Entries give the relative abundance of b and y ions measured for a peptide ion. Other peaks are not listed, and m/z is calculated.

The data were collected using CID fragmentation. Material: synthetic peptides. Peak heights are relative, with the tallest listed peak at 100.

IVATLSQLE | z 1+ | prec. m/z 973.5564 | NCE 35
385.2445 2 b4
476.2351 3 y4
498.3286 10 b5
585.3607 7 b6
589.3192 5 y5
690.3668 11 y6
713.4192 43 b7
761.4039 12 y7
826.5033 100 b8
860.4724 2 y8

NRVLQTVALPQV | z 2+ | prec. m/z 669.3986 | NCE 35
343.1976 55 y3
456.2816 9 y4
483.3038 1 b4
498.3035 1 b9^2+
527.3188 5 y5
546.8298 3 b10^2+
610.8591 6 b11^2+
611.3624 7 b5
612.3771 2 y11^2+
626.3872 1 y6
712.4100 1 b6
727.4349 2 y7
811.4785 12 b7
855.4935 1 y8
882.5156 12 b8
968.5775 1 y9
995.5997 100 b9

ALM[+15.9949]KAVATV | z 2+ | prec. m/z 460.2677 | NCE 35
185.1284 25 b2
219.1339 64 y2
290.1711 39 y3
332.1638 15 b3
351.2044 2 b7^2+
368.2071 21 y7^2+
389.2395 8 y4
401.7282 70 b8^2+
424.7491 20 y8^2+
531.2960 13 b5
588.3715 36 y6
630.3643 99 b6
701.4014 100 b7
735.4069 95 y7
802.4492 40 b8

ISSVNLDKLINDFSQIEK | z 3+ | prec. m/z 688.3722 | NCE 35
201.1234 1 b2
276.1554 2 y2
387.2238 1 b4
389.2395 2 y3
485.7820 4 b9^2+
490.7378 7 y8^2+
501.2667 2 b5
517.2980 2 y4
542.3240 4 b10^2+
547.2798 3 y9^2+
599.3455 4 b11^2+
604.3301 16 y5
614.3508 3 b6
656.8590 6 b12^2+
667.8694 2 y11^2+
725.3828 21 y12^2+
729.3777 2 b7
730.3932 3 b13^2+
751.3985 13 y6
773.9092 1 b14^2+
781.9249 19 y13^2+
838.9464 32 y14^2+
857.4727 4 b8
866.4254 13 y7
888.4805 17 y15^2+
894.4805 2 b16^2+
931.9965 100 y16^2+
959.0018 4 b17^2+
970.5568 14 b9
975.5126 47 y17^2+
980.4683 44 y8
1083.6409 6 b10
1093.5524 3 y9

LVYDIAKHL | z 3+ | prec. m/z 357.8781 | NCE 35
213.1598 10 b2
291.1921 5 y5^2+
348.7056 2 y6^2+
430.2372 100 y7^2+
470.7662 2 b8^2+
479.7715 22 y8^2+

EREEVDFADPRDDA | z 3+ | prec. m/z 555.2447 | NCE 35
205.0819 2 y2
272.6217 2 b4^2+
286.1510 3 b2
287.1350 16 y5^2+
320.1089 1 y3
322.1559 2 b5^2+
344.6485 15 y6^2+
379.6694 5 b6^2+
380.1670 15 y7^2+
415.1936 3 b3
453.2036 81 b7^2+
476.2100 13 y4
488.7222 76 b8^2+
511.2147 62 y9^2+
544.2361 14 b4
546.2357 100 b9^2+
560.7489 2 y10^2+
573.2627 94 y5
594.7620 9 b10^2+
625.2702 8 y11^2+
643.3046 15 b5
672.8126 4 b11^2+
688.2897 80 y6
689.7915 22 y12^2+
730.3260 4 b12^2+
758.3315 18 b6
759.3268 38 y7
767.8420 1 y13^2+
787.8395 16 b13^2+
905.4000 12 b7
906.3952 13 y8
976.4371 7 b8
1021.4221 2 y9
1091.4640 4 b9

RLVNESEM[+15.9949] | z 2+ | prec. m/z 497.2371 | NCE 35
166.0532 49 y1
270.1924 4 b2
295.0958 33 y2
350.1928 1 b6^2+
369.2609 24 b3
382.1279 20 y3
414.7141 9 b7^2+
483.3038 11 b4
511.1704 4 y4
612.3464 27 b5
625.2134 16 y5
699.3784 51 b6
724.2818 4 y6
828.4210 100 b7